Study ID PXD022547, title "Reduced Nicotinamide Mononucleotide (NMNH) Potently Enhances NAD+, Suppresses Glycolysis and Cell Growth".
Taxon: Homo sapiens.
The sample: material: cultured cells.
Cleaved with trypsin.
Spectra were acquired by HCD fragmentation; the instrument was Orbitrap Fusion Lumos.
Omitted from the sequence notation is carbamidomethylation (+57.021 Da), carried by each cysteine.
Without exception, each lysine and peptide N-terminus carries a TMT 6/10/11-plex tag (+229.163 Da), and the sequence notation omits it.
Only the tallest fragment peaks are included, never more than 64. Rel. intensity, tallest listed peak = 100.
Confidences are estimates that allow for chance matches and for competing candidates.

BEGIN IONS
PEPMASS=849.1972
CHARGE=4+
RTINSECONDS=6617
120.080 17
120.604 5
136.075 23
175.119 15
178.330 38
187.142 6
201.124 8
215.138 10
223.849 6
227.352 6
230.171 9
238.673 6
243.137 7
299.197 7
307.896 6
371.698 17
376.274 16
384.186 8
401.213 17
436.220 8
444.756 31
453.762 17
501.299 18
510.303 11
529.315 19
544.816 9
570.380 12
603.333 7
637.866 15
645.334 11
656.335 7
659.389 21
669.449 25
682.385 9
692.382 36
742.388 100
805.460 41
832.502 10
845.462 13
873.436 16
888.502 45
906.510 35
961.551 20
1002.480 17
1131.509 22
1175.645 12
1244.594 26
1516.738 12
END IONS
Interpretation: AVEYLTLSSVASTDVLATVLEEMPPFPER, 0.90
Formula: C150[13C]4H246N33[15N]O49S; Monoisotopic mass: 3392.7628 Da; Precursor error: -0.9 ppm; Matched intensity: 60%; Taxon: Homo sapiens; Precursor neutral mass: 3392.760 Da; Residues the ladder does not order: A1-E3, L7-V19, P25-F26, P27-E28
Peak labels: 175.119 (y1 +R); 401.213 (y3 +PE); 645.334 (y5 +PF); 742.388 (y6 +P); 371.698 (y6++); 873.436 (y7 +M); 1002.480 (y8 +E); 1131.509 (y9 +E); 1244.594 (y10 +L); 529.315 (b3 +AVE); 692.382 (b4 +Y); 805.460 (b5 +L); 906.510 (b6 +T); 384.186 (y3-NH3); 888.502 (b6-H2O); 1175.645 (b9-H2O); 187.142 (internal-LT-CO); 201.124 (internal-LS); 215.138 (internal-LT); 120.080 (immonium F); 136.075 (immonium Y); 230.171 (whole tag)